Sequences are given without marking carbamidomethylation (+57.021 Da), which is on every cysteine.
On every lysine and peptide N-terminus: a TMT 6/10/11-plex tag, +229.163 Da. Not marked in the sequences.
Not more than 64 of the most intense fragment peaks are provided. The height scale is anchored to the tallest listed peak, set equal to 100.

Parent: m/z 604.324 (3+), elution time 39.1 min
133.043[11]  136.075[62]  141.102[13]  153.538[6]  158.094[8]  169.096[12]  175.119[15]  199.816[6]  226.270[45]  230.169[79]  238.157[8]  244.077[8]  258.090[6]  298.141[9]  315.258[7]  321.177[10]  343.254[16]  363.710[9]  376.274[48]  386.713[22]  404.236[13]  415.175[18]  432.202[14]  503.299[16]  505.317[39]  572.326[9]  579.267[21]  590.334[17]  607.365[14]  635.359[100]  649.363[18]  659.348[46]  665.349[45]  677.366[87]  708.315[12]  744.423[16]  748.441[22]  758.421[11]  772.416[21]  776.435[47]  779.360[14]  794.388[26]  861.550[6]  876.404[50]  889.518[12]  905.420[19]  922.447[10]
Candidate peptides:
#1 SSVSSVLQECEK (99%)
PTMs: only the fixed ones; Explained intensity: 46%; Bonds covered: 10 of 11; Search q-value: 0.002; From protein: Protein mono-ADP-ribosyltransferase PARP14 (PARP14, Q460N5); Position in protein: 1309-1320; Organism: Homo sapiens; Neutral mass: 1809.950 Da; Stretches of unproven order: S1-S2
Annotation: 376.274 is y1, 505.317 is y2, 665.349 is y3, 794.388 is y4, 922.447 is y5, 404.236 is b2, 503.299 is b3, 590.334 is b4, 677.366 is b5, 776.435 is b6, 889.518 is b7, 905.420 is y5-NH3, 572.326 is b4-H2O, 758.421 is b6-H2O, 748.441 is a6, 133.043 is C(cam) immonium, 230.169 is cleaved tag

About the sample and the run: organism=Homo sapiens. Recorded for this sample: strain: SaOS-2; material: osteosarcoma cells; tmt mix: MST4 overexpression and empty vector control, three replicates each. Digested with trypsin. Data were collected with HCD fragmentation on Orbitrap Fusion.